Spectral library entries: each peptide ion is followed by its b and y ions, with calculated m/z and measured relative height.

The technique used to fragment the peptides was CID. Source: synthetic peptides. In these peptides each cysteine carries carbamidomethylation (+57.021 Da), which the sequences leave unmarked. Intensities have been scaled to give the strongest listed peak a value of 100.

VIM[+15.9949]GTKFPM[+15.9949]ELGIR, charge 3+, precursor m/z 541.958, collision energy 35
mz[173.1159]=1 [y3(2+)]
mz[175.1190]=1 [y1]
mz[213.1598]=24 [b2]
mz[229.6579]=1 [y4(2+)]
mz[288.2030]=1 [y2]
mz[294.1792]=1 [y5(2+)]
mz[345.2245]=6 [y3]
mz[360.1952]=26 [b3]
mz[397.2175]=1 [b7(2+)]
mz[416.2233]=25 [y7(2+)]
mz[445.7439]=1 [b8(2+)]
mz[458.3085]=3 [y4]
mz[518.2643]=3 [b5]
mz[519.2615]=4 [b9(2+)]
mz[553.8050]=5 [y9(2+)]
mz[583.7828]=3 [b10(2+)]
mz[587.3511]=4 [y5]
mz[604.3288]=6 [y10(2+)]
mz[632.8395]=100 [y11(2+)]
mz[640.3249]=3 [b11(2+)]
mz[646.3593]=2 [b6]
mz[668.8356]=1 [b12(2+)]
mz[725.3776]=1 [b13(2+)]
mz[734.3865]=1 [y6]
mz[762.8993]=3 [y13(2+)]
mz[793.4277]=6 [b7]
mz[831.4393]=5 [y7]
mz[890.4804]=1 [b8]
mz[978.5077]=3 [y8]
mz[1037.5159]=1 [b9]
mz[1106.6027]=1 [y9]
mz[1166.5585]=1 [b10]
mz[1207.6504]=1 [y10]
mz[1336.6639]=1 [b12]

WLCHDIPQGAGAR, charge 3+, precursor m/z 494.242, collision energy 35
mz[152.0924]=1 [y3(2+)]
mz[175.1190]=1 [y1]
mz[187.6110]=1 [y4(2+)]
mz[216.1217]=1 [y5(2+)]
mz[246.1561]=1 [y2]
mz[280.1510]=1 [y6(2+)]
mz[299.1338]=1 [b4(2+)]
mz[300.1707]=2 [b2]
mz[303.1775]=5 [y3]
mz[328.6774]=100 [y7(2+)]
mz[356.6472]=3 [b5(2+)]
mz[374.2146]=4 [y4]
mz[385.2194]=2 [y8(2+)]
mz[413.1892]=11 [b6(2+)]
mz[431.2361]=28 [y5]
mz[460.2013]=2 [b3]
mz[461.7156]=8 [b7(2+)]
mz[525.7449]=19 [b8(2+)]
mz[554.2557]=5 [b9(2+)]
mz[559.2947]=9 [y6]
mz[589.7742]=5 [b10(2+)]
mz[591.2776]=15 [y11(2+)]
mz[597.2602]=1 [b4]
mz[647.8197]=4 [y12(2+)]
mz[653.8035]=2 [b12(2+)]
mz[656.3475]=13 [y7]
mz[712.2872]=5 [b5]
mz[769.4315]=1 [y8]
mz[825.3712]=40 [b6]
mz[884.4584]=1 [y9]
mz[922.4240]=1 [b7]
mz[1050.4825]=1 [b8]
mz[1107.5040]=1 [b9]

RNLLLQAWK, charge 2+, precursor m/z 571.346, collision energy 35
mz[249.1634]=1 [b4(2+)]
mz[271.1513]=3 [b2]
mz[305.7054]=3 [b5(2+)]
mz[323.1896]=1 [y5(2+)]
mz[333.1921]=25 [y2]
mz[384.2354]=4 [b3]
mz[404.2292]=18 [y3]
mz[405.2532]=8 [b7(2+)]
mz[493.2951]=1 [y8(2+)]
mz[497.3195]=18 [b4]
mz[498.2929]=11 [b8(2+)]
mz[532.2878]=9 [y4]
mz[610.4035]=23 [b5]
mz[645.3719]=7 [y5]
mz[738.4621]=35 [b6]
mz[758.4559]=3 [y6]
mz[809.4992]=100 [b7]
mz[871.5400]=1 [y7]
mz[985.5829]=5 [y8]
mz[995.5785]=53 [b8]

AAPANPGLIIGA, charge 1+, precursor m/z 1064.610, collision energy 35
mz[373.2445]=1 [y4]
mz[425.2143]=2 [b5]
mz[486.3286]=1 [y5]
mz[522.2671]=1 [b6]
mz[543.3501]=1 [y6]
mz[579.2885]=1 [b7]
mz[640.4028]=75 [y7]
mz[692.3726]=29 [b8]
mz[754.4457]=12 [y8]
mz[805.4567]=71 [b9]
mz[825.4828]=1 [y9]
mz[918.5407]=100 [b10]
mz[922.5356]=100 [y10]
mz[975.5622]=52 [b11]
mz[993.5728]=1 [y11]

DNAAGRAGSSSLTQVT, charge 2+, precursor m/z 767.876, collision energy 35
mz[219.1339]=1 [y2]
mz[230.0771]=1 [b2]
mz[301.1143]=1 [b3]
mz[347.1925]=2 [y3]
mz[357.1699]=1 [b8(2+)]
mz[372.1514]=1 [b4]
mz[429.1729]=1 [b5]
mz[444.2019]=1 [b10(2+)]
mz[448.2402]=3 [y4]
mz[544.2599]=2 [b12(2+)]
mz[553.7936]=1 [y11(2+)]
mz[561.3243]=1 [y5]
mz[582.3044]=1 [y12(2+)]
mz[585.2739]=5 [b6]
mz[594.7838]=3 [b13(2+)]
mz[617.8229]=1 [y13(2+)]
mz[648.3563]=3 [y6]
mz[653.3415]=2 [y14(2+)]
mz[656.3110]=5 [b7]
mz[658.8131]=26 [b14(2+)]
mz[708.3473]=100 [b15(2+)]
mz[710.3630]=2 [y15(2+)]
mz[713.3325]=4 [b8]
mz[735.3883]=2 [y7]
mz[800.3646]=4 [b9]
mz[822.4203]=1 [y8]
mz[879.4418]=2 [y9]
mz[887.3966]=5 [b10]
mz[950.4789]=3 [y10]
mz[974.4286]=3 [b11]
mz[1087.5127]=14 [b12]
mz[1106.5801]=1 [y11]
mz[1163.6014]=4 [y12]
mz[1188.5603]=9 [b13]
mz[1234.6385]=1 [y13]
mz[1305.6757]=1 [y14]
mz[1316.6189]=5 [b14]
mz[1415.6874]=1 [b15]

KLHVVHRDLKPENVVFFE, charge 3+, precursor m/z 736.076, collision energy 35
mz[242.1863]=1 [b2]
mz[289.1947]=1 [b5(2+)]
mz[295.1288]=24 [y2]
mz[379.2452]=1 [b3]
mz[435.7747]=1 [b7(2+)]
mz[442.1973]=7 [y3]
mz[478.3136]=2 [b4]
mz[493.2881]=9 [b8(2+)]
mz[541.2657]=4 [y4]
mz[549.8302]=4 [b9(2+)]
mz[577.3820]=2 [b5]
mz[611.3293]=3 [y10(2+)]
mz[613.8777]=12 [b10(2+)]
mz[640.3341]=1 [y5]
mz[662.4041]=21 [b11(2+)]
mz[714.4410]=5 [b6]
mz[726.9254]=28 [b12(2+)]
mz[746.8934]=1 [y12(2+)]
mz[754.3770]=2 [y6]
mz[815.4229]=4 [y13(2+)]
mz[833.4810]=16 [b14(2+)]
mz[864.9570]=6 [y14(2+)]
mz[870.5421]=3 [b7]
mz[883.0152]=80 [b15(2+)]
mz[883.4196]=80 [y7]
mz[914.4912]=18 [y15(2+)]
mz[956.5494]=100 [b16(2+)]
mz[980.4724]=9 [y8]
mz[983.0207]=21 [y16(2+)]
mz[985.5690]=4 [b8]
mz[1030.0836]=33 [b17(2+)]
mz[1039.5627]=22 [y17(2+)]
mz[1098.6531]=3 [b9]
mz[1108.5674]=1 [y9]
mz[1221.6514]=2 [y10]
mz[1226.7480]=1 [b10]
mz[1323.8008]=1 [b11]
mz[1336.6783]=1 [y11]
mz[1728.9067]=1 [y14]

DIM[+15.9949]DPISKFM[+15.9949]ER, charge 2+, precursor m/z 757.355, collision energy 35
mz[229.1183]=4 [b2]
mz[304.1616]=2 [y2]
mz[376.1537]=11 [b3]
mz[407.1998]=3 [y6(2+)]
mz[451.1969]=7 [y3]
mz[463.7419]=2 [y7(2+)]
mz[491.1806]=18 [b4]
mz[512.2682]=100 [y8(2+)]
mz[532.2601]=1 [b9(2+)]
mz[569.7817]=12 [y9(2+)]
mz[588.2334]=5 [b5]
mz[598.2654]=24 [y4]
mz[643.2994]=26 [y10(2+)]
mz[670.2991]=2 [b11(2+)]
mz[699.8414]=72 [y11(2+)]
mz[701.3174]=9 [b6]
mz[788.3495]=5 [b7]
mz[813.3923]=39 [y6]
mz[916.4445]=1 [b8]
mz[926.4764]=6 [y7]
mz[1023.5292]=87 [y8]
mz[1063.5128]=3 [b9]
mz[1138.5562]=18 [y9]
mz[1210.5482]=1 [b10]
mz[1285.5916]=3 [y10]
mz[1339.5908]=4 [b11]

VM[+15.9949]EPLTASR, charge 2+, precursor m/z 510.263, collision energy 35
mz[175.1190]=1 [y1]
mz[247.1111]=31 [b2]
mz[262.1510]=5 [y2]
mz[274.1635]=1 [y5(2+)]
mz[322.6899]=1 [y6(2+)]
mz[333.1881]=7 [y3]
mz[376.1537]=39 [b3]
mz[387.2112]=2 [y7(2+)]
mz[434.2358]=8 [y4]
mz[460.7289]=28 [y8(2+)]
mz[473.2065]=1 [b4]
mz[547.3198]=2 [y5]
mz[586.2905]=4 [b5]
mz[644.3726]=90 [y6]
mz[687.3382]=4 [b6]
mz[758.3753]=4 [b7]
mz[773.4152]=100 [y7]
mz[845.4073]=1 [b8]
mz[920.4506]=1 [y8]